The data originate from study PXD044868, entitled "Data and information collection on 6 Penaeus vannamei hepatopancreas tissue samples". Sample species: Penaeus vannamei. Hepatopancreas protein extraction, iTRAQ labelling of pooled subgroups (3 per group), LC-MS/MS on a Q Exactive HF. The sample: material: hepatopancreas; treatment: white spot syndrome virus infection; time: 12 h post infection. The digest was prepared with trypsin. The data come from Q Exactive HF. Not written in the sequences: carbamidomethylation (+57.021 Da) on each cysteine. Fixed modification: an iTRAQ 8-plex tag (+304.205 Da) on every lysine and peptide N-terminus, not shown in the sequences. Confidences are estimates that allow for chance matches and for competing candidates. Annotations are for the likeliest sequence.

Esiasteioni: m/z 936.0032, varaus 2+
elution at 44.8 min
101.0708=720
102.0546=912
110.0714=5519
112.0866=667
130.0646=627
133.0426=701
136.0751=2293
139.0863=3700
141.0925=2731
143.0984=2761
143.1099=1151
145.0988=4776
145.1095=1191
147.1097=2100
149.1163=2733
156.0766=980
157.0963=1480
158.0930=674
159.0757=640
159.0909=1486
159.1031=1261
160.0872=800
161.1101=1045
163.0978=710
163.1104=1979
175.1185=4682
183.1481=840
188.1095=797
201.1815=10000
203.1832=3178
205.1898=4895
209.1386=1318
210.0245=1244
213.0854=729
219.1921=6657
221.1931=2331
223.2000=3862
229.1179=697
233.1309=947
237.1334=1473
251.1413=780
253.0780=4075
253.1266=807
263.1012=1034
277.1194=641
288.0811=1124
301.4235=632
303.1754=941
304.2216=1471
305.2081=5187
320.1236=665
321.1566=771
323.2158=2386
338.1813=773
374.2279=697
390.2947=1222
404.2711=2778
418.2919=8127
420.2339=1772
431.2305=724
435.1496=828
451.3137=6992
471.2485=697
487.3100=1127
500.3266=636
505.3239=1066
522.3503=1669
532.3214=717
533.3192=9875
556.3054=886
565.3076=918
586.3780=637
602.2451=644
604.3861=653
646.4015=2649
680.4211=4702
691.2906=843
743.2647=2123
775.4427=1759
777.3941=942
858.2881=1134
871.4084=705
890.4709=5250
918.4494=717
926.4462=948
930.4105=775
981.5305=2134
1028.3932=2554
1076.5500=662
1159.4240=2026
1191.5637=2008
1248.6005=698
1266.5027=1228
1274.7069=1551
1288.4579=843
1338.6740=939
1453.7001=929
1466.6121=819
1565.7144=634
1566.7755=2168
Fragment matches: 102.0546 immonium E; 159.0909 immonium W; 305.2081 whole tag; 390.2947 a1; 418.2919 b1; 451.3137 y1; 505.3239 a2; 522.3503 y2; 533.3192 b2; 646.4015 b3; 680.4211 y4; 775.4427 b4; 890.4709 b5; 981.5305 y6; 1076.5500 b6; 1191.5637 b7; 1248.6005 b8; 1338.6740 y9; 1453.7001 y10
Top hit: IDLEDWDGTAK
Match probability: 99%
Competing matches: none in contention
Modifications: only the fixed ones; Formula: C69[13C]14H131N19[15N]2O27; Intensity explained: 30%; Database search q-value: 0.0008; Neutral mass: 1869.992 Da; Order not fixed by the main ion series: none